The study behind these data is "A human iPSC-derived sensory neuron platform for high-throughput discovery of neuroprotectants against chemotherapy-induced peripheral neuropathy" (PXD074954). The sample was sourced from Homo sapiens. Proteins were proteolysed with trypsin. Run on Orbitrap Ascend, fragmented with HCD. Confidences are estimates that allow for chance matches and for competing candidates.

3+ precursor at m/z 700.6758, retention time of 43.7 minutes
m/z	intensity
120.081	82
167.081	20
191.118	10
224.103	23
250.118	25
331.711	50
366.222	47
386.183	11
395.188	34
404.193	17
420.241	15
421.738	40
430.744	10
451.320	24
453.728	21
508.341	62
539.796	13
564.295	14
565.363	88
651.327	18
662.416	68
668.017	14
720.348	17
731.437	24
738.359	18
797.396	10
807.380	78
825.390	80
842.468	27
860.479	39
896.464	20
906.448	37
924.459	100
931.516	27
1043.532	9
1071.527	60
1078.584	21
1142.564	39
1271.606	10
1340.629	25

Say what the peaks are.
y1 +K[TMTpro] (451.320); y2 +G (508.341); y3 +G (565.363); y4 +P (662.416); y4 2+ (331.711); b1 +[TMTpro]-D (420.241); b3 +SG (564.295); b4 +S (651.327); b5 +S (738.359); b6 +S (825.390); b7 +V (924.459); b8 +F (1071.527); b9 +A (1142.564); b10 +E (1271.606); y5-H3PO4 (731.437); y5-H3PO4 2+ (366.222); y6-H3PO4 (860.479); y6-H3PO4 2+ (430.744); y7-H3PO4 (931.516); y8-H3PO4 (1078.584); y8-H3PO4 2+ (539.796); b5-H2O (720.348); b6-H2O (807.380); b7-H2O (906.448); b11-H3PO4 (1340.629); a6 (797.396); a7 (896.464); a8 (1043.532); parent-H3PO4 3+ (668.017); imm(F) (120.081)

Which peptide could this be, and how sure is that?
{"[TMTpro]-DSGSSSVFAES[Phospho]PGGK[TMTpro]": "almost certain"}

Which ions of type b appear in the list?
b1, b3, b4, b5, b6, b7, b8, b9 and b10.

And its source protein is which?
SRC kinase signaling inhibitor 1 (SRCIN1, Q9C0H9), residues 512 to 526.